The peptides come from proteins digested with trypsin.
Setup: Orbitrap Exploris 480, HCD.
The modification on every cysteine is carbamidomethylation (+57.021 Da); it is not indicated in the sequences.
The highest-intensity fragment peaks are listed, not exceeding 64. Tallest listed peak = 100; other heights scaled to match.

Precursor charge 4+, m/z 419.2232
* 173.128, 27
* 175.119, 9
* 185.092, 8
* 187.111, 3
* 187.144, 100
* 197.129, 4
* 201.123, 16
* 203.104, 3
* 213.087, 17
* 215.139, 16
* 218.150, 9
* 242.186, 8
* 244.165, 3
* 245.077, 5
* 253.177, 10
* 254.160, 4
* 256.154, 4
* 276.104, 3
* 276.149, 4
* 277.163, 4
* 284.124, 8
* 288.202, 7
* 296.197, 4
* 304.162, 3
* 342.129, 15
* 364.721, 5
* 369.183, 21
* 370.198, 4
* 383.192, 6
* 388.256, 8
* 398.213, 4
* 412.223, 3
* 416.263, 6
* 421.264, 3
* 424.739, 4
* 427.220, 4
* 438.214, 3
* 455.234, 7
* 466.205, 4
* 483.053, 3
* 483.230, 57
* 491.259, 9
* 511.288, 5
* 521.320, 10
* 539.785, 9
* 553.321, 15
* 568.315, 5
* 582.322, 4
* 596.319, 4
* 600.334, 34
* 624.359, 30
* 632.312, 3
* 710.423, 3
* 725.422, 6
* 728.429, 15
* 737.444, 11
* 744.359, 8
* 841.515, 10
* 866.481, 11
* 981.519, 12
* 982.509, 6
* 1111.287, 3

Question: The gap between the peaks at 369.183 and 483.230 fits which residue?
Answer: It works out to 114.047, which fits asparagine (N) (residue mass 114.043).

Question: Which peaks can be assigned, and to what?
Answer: 175.119 y1; 288.202 y2; 416.263 y3; 553.321 y4; 277.163 y4++; 624.359 y5; 737.444 y6; 866.481 y7; 981.519 y8; 491.259 y8++; 539.785 y9++; 254.160 b2; 369.183 b3; 483.230 b4; 596.319 b5; 424.739 y7-H2O++; 466.205 b4-NH3; 455.234 a4; 342.129 int PDE

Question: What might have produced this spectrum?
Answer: RPDNLPDEIAHQIR (prob. 99%)
Probably co-isolated: TLSIIKPDAVAK (3+, m/z 419.26): 215.139 b2; 218.150 y2; 388.256 y4; 600.334 y6; 728.429 y7; 841.515 y8